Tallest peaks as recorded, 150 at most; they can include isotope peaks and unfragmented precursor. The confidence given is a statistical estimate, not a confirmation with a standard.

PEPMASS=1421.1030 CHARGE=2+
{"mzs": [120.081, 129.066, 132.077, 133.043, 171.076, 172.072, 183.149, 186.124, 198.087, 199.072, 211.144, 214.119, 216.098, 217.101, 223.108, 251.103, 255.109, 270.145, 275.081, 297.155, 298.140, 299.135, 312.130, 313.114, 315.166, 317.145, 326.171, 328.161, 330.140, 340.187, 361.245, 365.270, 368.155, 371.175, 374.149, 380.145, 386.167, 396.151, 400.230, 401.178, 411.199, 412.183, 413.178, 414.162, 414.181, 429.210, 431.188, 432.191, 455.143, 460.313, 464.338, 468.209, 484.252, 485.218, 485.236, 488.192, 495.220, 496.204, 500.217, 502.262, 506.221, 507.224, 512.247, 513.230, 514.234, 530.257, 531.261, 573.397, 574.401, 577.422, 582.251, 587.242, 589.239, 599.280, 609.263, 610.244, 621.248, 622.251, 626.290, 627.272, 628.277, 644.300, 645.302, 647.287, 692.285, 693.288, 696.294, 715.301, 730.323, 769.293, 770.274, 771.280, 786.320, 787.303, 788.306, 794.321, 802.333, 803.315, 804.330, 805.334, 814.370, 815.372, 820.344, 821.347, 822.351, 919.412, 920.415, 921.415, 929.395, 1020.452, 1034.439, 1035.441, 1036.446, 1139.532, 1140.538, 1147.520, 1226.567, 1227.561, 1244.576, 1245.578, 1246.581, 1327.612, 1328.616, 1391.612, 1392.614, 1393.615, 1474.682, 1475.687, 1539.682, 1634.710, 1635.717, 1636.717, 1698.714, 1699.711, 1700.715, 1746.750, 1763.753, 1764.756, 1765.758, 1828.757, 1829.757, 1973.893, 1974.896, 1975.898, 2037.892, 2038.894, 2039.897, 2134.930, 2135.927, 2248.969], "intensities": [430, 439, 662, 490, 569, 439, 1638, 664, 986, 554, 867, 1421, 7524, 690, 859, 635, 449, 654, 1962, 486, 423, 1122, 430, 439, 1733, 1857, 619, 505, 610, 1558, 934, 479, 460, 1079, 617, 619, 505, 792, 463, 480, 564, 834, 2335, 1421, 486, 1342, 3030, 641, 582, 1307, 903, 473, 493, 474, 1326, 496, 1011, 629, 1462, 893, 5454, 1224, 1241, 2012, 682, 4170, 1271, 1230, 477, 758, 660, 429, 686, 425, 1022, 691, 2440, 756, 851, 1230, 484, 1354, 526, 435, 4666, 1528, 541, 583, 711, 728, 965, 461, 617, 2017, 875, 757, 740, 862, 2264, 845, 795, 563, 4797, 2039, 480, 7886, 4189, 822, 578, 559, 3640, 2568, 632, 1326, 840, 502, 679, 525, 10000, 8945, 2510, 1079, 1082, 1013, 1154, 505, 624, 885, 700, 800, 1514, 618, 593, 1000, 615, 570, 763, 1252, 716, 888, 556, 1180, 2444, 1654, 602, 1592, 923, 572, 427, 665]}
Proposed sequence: TNTNVNC[+57.0215]PIEC[+57.0215]FM[+15.9949]PLDVQADREDS
Estimated confidence: 0.90
Theoretical neutral mass: 2840.2051 Da
Mass error: -4.8 ppm
Share of listed intensity explained: 79%
Bonds covered: 16 of 23
Protein's organism: Homo sapiens
Precursor neutral mass: 2840.191 Da
Residues the ladder does not order: T1-N2, P8-E10, C11-F12, R21-S24
Fragment annotation:
- y4, 506.221
- y5 +D, 621.248
- y6 +A, 692.285
- y7 +Q, 820.344
- y8 +V, 919.412
- y9 +D, 1034.439
- y10 +L, 1147.520
- y11 +P, 1244.576
- y12 +M[+15.9949], 1391.612
- y14 +C[+57.0215]F, 1698.714
- y17 +PIE, 2037.892
- b2 +TN, 216.098
- b3 +T, 317.145
- b4 +N, 431.188
- b5 +V, 530.257
- b6 +N, 644.300
- b7 +C[+57.0215], 804.330
- y7-H2O, 802.333
- y7-NH3, 803.315
- y11-H2O, 1226.567
- y12-CH4SO, 1327.612
- y13-CH4SO, 1474.682
- y14-CH4SO, 1634.710
- y15-CH4SO, 1763.753
- y17-CH4SO, 1973.893
- b2-H2O, 198.087
- b2-NH3, 199.072
- b3-H2O, 299.135
- b4-H2O, 413.178
- b4-NH3, 414.162
- b5-H2O, 512.247
- b5-NH3, 513.230
- b6-H2O, 626.290
- b6-NH3, 627.272
- b7-H2O, 786.320
- b7-NH3, 787.303
- a5, 502.262
- int(PI-CO), 183.149
- int(NV-CO), 186.124
- int(PI), 211.144
- int(NV), 214.119
- int(NC[+57.0215]), 275.081
- int(TNV-H2O), 297.155
- int(NTN-H2O), 312.130
- int(TNV), 315.166
- int(PLD), 326.171
- int(NVN), 328.161
- int(NTN), 330.140
- int(PIE), 340.187
- int(C[+57.0215]PI), 371.175
- int(VNC[+57.0215]), 374.149
- int(DRE), 401.178
- int(NTNV), 429.210
- int(C[+57.0215]FM[+15.9949]), 455.143
- int(NC[+57.0215]PI), 485.218
- int(NVNC[+57.0215]), 488.192
- int(C[+57.0215]PIE), 500.217
- int(PIEC[+57.0215]F), 647.287
- int(PIEC[+57.0215]FM[+15.9949]), 794.321
- immonium F, 120.081
- immonium C(cam), 133.043
- b2 isotope, 217.101
- b4-H2O isotope, 414.181
- b4 isotope, 432.191
- y4 isotope, 507.224
- b5-NH3 isotope, 514.234
- b5 isotope, 531.261
- y5 isotope, 622.251
- b6-NH3 isotope, 628.277
- b6 isotope, 645.302
- y6 isotope, 693.288
- b7-NH3 isotope, 788.306
- b7 isotope, 805.334
- y7 isotope, 821.347
- y7 2nd isotope, 822.351
- y8 isotope, 920.415
- y8 2nd isotope, 921.415
- y9 isotope, 1035.441
- y9 2nd isotope, 1036.446
- y11-H2O isotope, 1227.561
- y11 isotope, 1245.578
- y11 2nd isotope, 1246.581
- y12-CH4SO isotope, 1328.616
- y12 isotope, 1392.614
- y12 2nd isotope, 1393.615
- y13-CH4SO isotope, 1475.687
- y14-CH4SO isotope, 1635.717
- y14-CH4SO 2nd isotope, 1636.717
- y14 isotope, 1699.711
- y14 2nd isotope, 1700.715
- y15-CH4SO isotope, 1764.756
- y15-CH4SO 2nd isotope, 1765.758
- y17-CH4SO isotope, 1974.896
- y17-CH4SO 2nd isotope, 1975.898

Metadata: Derived from Homo sapiens. Sample conditions: material: T lymphocyte nuclei; extract: TiO2 phosphopeptide enrichment; silac mix: resting vs IL-2 stimulated 5 min. MS2 fragmentation method: HCD.